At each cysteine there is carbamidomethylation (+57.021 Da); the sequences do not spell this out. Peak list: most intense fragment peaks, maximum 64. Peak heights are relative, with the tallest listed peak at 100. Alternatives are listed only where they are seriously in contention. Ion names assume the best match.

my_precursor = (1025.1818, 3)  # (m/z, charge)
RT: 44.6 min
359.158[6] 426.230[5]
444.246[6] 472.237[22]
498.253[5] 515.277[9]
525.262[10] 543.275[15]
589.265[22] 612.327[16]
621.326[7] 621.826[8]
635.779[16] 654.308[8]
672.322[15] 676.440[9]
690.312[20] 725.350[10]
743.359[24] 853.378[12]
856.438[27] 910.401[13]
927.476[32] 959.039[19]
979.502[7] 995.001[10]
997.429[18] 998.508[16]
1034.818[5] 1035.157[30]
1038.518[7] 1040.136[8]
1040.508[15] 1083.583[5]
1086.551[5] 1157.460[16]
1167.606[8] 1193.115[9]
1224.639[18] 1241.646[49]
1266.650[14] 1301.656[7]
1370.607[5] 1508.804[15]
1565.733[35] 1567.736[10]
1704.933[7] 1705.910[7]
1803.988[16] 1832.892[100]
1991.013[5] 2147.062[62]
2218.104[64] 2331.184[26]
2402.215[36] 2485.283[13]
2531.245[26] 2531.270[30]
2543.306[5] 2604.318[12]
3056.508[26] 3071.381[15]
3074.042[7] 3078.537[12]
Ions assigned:
- b4, 359.16
- a5, 444.25
- b5, 472.24
- b6-H2O, 525.26
- b6, 543.28
- y6, 589.27
- b13-H2O²⁺, 612.33
- b13²⁺, 621.33
- b13²⁺ M+1, 621.83
- y12²⁺, 635.78
- b7-H2O, 654.31
- b7, 672.32
- y7, 690.31
- b8-H2O, 725.35
- b8, 743.36
- y8, 853.38
- b9, 856.44
- y9, 910.40
- b10, 927.48
- b20²⁺, 959.04
- y19²⁺, 995.00
- y10, 997.43
- b11, 998.51
- y20²⁺, 1038.52
- y11, 1157.46
- y24-NH3²⁺, 1193.12
- b13, 1241.65
- y26²⁺, 1301.66
- b16, 1508.80
- y15, 1565.73
- b18, 1704.93
- b19, 1803.99
- y18, 1832.89
- y21, 2147.06
- y22, 2218.10
- y23, 2331.18
- y24, 2402.22
- b25, 2485.28
- y25, 2531.27
Sequence: SGVDLAEALAASRPGLPVVLCSGYTGGDQGR - 99%
Elemental formula: C130H213N39O45S
Precursor mass error: -2.0 ppm
Explained intensity: 76%
Backbone bonds with an ion: 19 of 30
Protein match: histidine kinase (CCNA_02967, A0A0H3CBZ2)
Taxon: Caulobacter vibrioides

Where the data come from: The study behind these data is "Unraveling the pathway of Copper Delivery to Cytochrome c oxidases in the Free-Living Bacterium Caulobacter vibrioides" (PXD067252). The biological material was derived from Caulobacter vibrioides NA1000. The sample: strain: NA1000; material: whole cells. Protease used: trypsin. Instrument: timsTOF Pro.